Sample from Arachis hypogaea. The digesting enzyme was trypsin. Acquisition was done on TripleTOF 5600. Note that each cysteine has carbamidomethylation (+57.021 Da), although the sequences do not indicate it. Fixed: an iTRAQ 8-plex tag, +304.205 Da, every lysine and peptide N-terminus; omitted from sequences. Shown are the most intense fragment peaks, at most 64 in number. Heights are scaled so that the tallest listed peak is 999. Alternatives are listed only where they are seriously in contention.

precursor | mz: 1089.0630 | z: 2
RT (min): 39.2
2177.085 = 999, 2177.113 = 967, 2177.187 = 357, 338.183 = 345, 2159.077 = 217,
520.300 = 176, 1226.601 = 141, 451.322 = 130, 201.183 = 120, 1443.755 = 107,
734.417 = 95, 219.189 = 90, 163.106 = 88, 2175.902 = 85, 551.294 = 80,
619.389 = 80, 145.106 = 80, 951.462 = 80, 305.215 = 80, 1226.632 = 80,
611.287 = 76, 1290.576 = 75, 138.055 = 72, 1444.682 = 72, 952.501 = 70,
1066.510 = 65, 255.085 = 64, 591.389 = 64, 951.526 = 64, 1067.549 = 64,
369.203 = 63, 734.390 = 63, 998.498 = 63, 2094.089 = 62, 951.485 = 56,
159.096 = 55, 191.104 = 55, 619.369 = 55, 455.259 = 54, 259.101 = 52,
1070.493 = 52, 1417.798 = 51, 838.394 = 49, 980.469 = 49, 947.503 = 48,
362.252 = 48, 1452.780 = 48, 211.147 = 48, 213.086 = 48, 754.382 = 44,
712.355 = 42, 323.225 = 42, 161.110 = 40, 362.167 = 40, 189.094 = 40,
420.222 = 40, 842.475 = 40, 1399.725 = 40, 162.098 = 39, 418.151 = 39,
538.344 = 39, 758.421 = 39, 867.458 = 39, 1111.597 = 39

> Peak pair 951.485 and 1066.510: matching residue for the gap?
Measured gap 115.025 versus residue mass 115.027: a match to aspartate (D).

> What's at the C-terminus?
Residue: arginine (R).

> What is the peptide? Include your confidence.
TNVDYTIDLLNASDYR
Assignment confidence: 0.99
Other possibilities: -

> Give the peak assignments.
y2	338.183
b2	520.300
y5	611.287
b3	619.369
b4	734.390
y7	838.394
y8	951.485
b6	998.498
y9	1066.510
b7	1111.597
b8	1226.632
b10	1452.780
p	2177.085

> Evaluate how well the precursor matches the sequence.
The calculated m/z is 1089.0550, so the error is +7.3 ppm.

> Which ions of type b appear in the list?
b2, b3, b4, b6, b7, b8 and b10.

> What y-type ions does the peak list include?
y2, y5, y7, y8 and y9.

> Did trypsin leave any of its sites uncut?
The peptide contains none.